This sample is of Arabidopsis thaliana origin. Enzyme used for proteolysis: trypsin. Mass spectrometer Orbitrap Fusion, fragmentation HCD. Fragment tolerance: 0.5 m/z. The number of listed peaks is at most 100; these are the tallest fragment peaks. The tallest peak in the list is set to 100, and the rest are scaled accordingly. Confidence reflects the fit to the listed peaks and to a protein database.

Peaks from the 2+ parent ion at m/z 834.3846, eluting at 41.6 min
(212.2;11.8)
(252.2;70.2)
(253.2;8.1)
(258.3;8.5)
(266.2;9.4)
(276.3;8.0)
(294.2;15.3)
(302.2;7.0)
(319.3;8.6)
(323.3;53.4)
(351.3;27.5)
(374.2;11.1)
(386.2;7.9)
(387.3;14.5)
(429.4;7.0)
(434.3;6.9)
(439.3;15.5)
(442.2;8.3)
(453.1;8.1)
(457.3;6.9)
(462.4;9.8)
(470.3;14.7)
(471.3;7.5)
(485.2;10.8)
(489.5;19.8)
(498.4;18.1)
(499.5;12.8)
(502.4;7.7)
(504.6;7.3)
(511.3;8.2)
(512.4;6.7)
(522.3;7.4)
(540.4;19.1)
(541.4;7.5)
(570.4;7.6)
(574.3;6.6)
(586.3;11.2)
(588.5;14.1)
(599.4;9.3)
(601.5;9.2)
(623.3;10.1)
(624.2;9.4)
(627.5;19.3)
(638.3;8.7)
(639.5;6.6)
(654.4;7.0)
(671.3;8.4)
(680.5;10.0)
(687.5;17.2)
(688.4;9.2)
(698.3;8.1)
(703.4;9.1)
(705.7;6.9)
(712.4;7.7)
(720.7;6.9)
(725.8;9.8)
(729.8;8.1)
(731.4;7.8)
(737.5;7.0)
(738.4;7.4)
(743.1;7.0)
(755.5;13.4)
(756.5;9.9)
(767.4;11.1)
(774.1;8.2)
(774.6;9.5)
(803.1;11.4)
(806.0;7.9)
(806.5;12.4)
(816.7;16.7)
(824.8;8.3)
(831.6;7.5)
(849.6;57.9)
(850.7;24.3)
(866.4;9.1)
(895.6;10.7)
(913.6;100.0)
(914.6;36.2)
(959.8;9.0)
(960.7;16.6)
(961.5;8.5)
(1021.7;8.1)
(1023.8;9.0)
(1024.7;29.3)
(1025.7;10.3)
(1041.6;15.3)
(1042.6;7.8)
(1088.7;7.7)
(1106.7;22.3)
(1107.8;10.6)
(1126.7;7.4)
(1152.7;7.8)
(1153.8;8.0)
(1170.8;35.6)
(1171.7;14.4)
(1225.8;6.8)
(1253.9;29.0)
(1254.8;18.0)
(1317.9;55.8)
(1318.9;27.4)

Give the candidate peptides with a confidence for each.
GPPVFEQPEM(+15.99)TYEK, near certain, 99%

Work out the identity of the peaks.
252.2 -> b3, 258.3 -> y2-H2O, 276.3 -> y2, 323.3 -> a4, 351.3 -> b4, 439.3 -> y3, 457.3 -> y7 2+, 470.3 -> a5, 498.4 -> b5, 522.3 -> y4-H2O, 540.4 -> y4, 541.4 -> y4 13C, 599.4 -> a6, 627.5 -> b6, 687.5 -> y5, 688.4 -> y5 13C, 737.5 -> b7-H2O, 738.4 -> b7-NH3, 755.5 -> b7, 806.0 -> y13 2+, 913.6 -> y7, 914.6 -> y7 13C, 1041.6 -> y8, 1042.6 -> y8 13C, 1152.7 -> y9-H2O, 1170.8 -> y9, 1171.7 -> y9 13C, 1317.9 -> y10, 1318.9 -> y10 13C